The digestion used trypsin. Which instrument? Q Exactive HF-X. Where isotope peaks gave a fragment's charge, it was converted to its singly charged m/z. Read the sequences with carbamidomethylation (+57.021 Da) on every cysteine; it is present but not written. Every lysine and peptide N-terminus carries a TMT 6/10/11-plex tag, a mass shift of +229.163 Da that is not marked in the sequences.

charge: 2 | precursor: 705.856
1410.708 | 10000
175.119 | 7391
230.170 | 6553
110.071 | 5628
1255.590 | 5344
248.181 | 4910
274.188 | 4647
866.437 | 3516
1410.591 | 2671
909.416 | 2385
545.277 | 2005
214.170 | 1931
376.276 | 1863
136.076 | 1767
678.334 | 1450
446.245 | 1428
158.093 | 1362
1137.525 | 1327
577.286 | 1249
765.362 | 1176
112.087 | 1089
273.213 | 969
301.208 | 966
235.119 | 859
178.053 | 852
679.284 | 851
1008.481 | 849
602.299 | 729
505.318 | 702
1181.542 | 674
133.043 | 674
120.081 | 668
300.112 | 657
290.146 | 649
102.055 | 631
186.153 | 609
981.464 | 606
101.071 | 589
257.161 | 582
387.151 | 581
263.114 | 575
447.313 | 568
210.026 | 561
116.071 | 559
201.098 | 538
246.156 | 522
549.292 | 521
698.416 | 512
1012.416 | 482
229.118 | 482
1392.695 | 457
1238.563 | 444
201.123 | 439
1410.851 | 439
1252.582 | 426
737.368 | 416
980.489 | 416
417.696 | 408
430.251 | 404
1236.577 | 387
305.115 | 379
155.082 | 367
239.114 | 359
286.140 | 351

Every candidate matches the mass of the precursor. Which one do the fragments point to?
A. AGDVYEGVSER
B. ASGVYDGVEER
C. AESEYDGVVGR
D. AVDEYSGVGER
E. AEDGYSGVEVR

Choice E, AEDGYSGVEVR.

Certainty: 99%
Labelled peaks:
m/z 1410.708: prec
m/z 175.119: y1
m/z 230.170: cleaved tag
m/z 274.188: y2
m/z 866.437: y8
m/z 909.416: b7
m/z 545.277: b3
m/z 136.076: imm Y
m/z 158.093: y1-NH3
m/z 1137.525: b9
m/z 765.362: b5
m/z 112.087: imm R-NH3
m/z 273.213: a1
m/z 301.208: b1
m/z 1008.481: b8
m/z 602.299: b4
m/z 102.055: imm E
m/z 981.464: y9
m/z 257.161: y2-NH3
m/z 737.368: a5
m/z 980.489: a8
m/z 430.251: b2
m/z 286.140: internal-GVE